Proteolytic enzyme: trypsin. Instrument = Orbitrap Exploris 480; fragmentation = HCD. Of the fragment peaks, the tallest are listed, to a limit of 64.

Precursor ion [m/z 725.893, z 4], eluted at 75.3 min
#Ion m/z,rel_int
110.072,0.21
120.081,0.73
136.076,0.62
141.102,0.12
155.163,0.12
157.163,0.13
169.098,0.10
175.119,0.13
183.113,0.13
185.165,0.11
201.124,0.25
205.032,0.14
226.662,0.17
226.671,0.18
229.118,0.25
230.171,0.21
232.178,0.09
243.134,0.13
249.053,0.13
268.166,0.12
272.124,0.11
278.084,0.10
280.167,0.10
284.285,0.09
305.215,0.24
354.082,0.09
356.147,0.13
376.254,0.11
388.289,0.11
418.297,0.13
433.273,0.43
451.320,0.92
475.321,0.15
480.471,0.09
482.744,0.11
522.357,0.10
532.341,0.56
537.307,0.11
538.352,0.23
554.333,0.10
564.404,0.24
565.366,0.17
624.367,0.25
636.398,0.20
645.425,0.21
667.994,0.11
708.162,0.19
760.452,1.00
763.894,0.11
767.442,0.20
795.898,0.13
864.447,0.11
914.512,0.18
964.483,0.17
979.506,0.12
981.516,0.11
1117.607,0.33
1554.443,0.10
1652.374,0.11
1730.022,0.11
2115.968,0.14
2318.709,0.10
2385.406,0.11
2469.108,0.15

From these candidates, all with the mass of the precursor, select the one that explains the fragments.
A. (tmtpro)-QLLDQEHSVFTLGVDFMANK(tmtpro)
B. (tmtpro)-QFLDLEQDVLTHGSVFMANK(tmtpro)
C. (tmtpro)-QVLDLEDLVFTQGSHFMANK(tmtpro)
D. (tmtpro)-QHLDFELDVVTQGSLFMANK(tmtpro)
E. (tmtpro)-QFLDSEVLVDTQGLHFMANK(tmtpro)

Answer: C, (tmtpro)-QVLDLEDLVFTQGSHFMANK(tmtpro). The counts of b and y ions that match are 6 for A, 6 for B, 10 for C, 6 for D and 6 for E.

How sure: very high, 99%
Ion assignments:
451.320 y1
565.366 y2
636.398 y3
767.442 y4
914.512 y5
433.273 b1
532.341 b2
645.425 b3
760.452 b4
1117.607 b7
201.124 int. LD-CO
229.118 int. LD
243.134 int. LE
110.072 Imm-H
120.081 Imm-F
305.215 tag ion